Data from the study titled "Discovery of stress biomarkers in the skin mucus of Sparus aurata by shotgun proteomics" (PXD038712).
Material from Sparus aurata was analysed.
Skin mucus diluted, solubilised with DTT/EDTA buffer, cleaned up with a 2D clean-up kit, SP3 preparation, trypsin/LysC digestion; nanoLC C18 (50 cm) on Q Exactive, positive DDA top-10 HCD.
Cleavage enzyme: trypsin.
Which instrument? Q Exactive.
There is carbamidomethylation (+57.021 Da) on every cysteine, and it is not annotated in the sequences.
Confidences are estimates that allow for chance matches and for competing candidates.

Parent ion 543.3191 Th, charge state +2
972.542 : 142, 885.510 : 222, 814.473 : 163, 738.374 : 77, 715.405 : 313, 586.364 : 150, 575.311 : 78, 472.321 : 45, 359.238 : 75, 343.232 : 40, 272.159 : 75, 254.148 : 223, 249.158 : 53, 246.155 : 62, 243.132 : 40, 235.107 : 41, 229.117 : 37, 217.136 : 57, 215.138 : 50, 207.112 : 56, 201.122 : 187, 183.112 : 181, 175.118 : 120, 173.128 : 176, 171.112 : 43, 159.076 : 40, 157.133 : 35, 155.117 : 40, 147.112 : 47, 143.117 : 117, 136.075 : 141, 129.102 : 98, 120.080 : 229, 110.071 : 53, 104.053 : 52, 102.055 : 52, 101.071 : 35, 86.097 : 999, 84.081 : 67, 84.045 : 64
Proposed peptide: LSAVENLLAR [very strong]
Modified residues: none
Precursor error: -0.4 ppm
Explained intensity: 73%
From protein: Ecm29 proteasome adaptor and scaffold (ECPAS, A0A671YEI5)
Neutral mass: 1084.624 Da
Annotation:
- 86.10: imm L/I
- 715.41: y6
- 254.15: b3-H2O
- 885.51: y8
- 201.12: b2
- 183.11: b2-H2O
- 173.13: a2
- 814.47: y7
- 586.36: y5
- 972.54: y9
- 175.12: y1
- 143.12: AV-CO internal
- 359.24: y3
- 272.16: b3
- 84.05: imm E-H2O
- 246.16: y2
- 102.06: imm E
- 472.32: y4
- 171.11: AV internal
- 159.08: SA internal
- 229.12: VE internal